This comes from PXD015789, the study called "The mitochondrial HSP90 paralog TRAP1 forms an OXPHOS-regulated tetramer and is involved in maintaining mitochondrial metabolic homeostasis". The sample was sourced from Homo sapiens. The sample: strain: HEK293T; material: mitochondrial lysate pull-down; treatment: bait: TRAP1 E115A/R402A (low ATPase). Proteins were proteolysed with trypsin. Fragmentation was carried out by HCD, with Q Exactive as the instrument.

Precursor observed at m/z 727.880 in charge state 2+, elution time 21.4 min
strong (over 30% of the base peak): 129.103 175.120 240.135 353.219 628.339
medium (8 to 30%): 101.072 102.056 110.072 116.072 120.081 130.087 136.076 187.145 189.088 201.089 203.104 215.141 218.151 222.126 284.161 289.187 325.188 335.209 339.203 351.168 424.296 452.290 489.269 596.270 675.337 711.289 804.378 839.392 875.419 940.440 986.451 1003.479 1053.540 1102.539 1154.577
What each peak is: y2 +AK (218.151), y3 +A (289.187), y5 +AE (489.269), y7 +GE (675.337), y8 +E (804.378), y9 +A (875.419), y10 +Q (1003.479), y11 +V (1102.539), b2 +(pyro)-QK (240.135), b3 +I (353.219), b4 +V (452.290), y1-H2O (129.103), y1-NH3 (130.087), y10-NH3 (986.451), b2-H2O (222.126), b3-H2O (335.209), a4 (424.296), immonium Q (101.072), immonium E (102.056)
Rank 1: (pyro)-QKIVQAEGEAEAAK
How sure: 99%
Mods: cyclisation to pyroglutamate on the N-terminus; Explained intensity: 48%; Cleavages seen: 9 of 13; Protein: Prohibitin-2 (PHB2, Q99623); Residues: 223-236; Protein's organism: Homo sapiens; Neutral mass: 1453.745 Da; Order not fixed by the main ion series: Q1-K2, G8-E9, A10-E11, A13-K14